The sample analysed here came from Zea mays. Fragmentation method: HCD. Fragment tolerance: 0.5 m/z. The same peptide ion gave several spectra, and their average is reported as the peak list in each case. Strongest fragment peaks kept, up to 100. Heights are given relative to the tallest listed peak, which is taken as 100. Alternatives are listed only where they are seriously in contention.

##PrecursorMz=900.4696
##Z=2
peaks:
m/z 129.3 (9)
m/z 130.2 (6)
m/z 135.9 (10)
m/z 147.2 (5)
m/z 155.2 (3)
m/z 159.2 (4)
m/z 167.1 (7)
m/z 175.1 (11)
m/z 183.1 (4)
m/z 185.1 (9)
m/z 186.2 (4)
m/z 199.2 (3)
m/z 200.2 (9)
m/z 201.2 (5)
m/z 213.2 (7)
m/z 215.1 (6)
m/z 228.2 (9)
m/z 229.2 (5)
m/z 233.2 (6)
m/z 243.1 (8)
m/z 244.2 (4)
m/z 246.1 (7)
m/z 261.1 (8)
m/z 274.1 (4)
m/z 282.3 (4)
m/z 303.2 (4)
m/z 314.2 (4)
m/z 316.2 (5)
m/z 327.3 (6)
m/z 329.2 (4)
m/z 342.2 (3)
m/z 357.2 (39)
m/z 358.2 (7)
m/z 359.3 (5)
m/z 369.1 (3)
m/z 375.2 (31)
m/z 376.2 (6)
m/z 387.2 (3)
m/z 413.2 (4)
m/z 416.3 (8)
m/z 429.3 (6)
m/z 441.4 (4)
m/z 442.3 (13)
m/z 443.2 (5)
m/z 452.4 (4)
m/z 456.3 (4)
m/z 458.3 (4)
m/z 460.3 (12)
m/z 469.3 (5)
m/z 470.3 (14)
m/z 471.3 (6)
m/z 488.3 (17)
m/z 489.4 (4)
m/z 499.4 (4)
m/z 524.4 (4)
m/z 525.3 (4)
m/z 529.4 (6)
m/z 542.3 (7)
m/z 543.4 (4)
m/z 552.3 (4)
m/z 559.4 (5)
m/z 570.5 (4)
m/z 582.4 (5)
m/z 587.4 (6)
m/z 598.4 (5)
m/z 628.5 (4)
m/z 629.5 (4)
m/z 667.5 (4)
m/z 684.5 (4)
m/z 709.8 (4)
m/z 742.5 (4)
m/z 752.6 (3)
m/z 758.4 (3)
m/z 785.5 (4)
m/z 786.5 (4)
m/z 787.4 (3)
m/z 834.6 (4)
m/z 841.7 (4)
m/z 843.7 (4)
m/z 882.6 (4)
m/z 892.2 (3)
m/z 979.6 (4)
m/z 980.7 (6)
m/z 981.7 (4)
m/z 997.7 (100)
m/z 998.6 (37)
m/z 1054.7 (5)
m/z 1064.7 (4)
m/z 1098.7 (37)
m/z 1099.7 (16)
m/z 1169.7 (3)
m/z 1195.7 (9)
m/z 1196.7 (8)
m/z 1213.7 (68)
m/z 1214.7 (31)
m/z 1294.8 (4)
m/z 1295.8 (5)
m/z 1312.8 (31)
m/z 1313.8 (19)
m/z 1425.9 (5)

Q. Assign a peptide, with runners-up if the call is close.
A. EMNLVDTPGTNVILQR
Reliability: secure

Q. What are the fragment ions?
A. 175.1 [y1], 233.2 [a2], 243.1 [b2-H2O], 261.1 [b2], 303.2 [y2], 357.2 [b3-H2O], 375.2 [b3], 376.2 [b3 iso1], 416.3 [y3], 460.3 [a4], 470.3 [b4-H2O], 488.3 [b4], 489.4 [b4 iso1], 499.4 [y9^2+], 529.4 [y4], 559.4 [a5], 570.5 [b5-NH3], 587.4 [b5], 628.5 [y5], 742.5 [y6], 785.5 [b7-H2O], 786.5 [b7-NH3], 843.7 [y7], 979.6 [y9-H2O], 980.7 [y9-NH3], 981.7 [y9-NH3 iso1], 997.7 [y9], 998.6 [y9 iso1], 1098.7 [y10], 1099.7 [y10 iso1], 1195.7 [y11-H2O], 1213.7 [y11], 1214.7 [y11 iso1], 1294.8 [y12-H2O], 1295.8 [y12-NH3], 1312.8 [y12], 1313.8 [y12 iso1], 1425.9 [y13]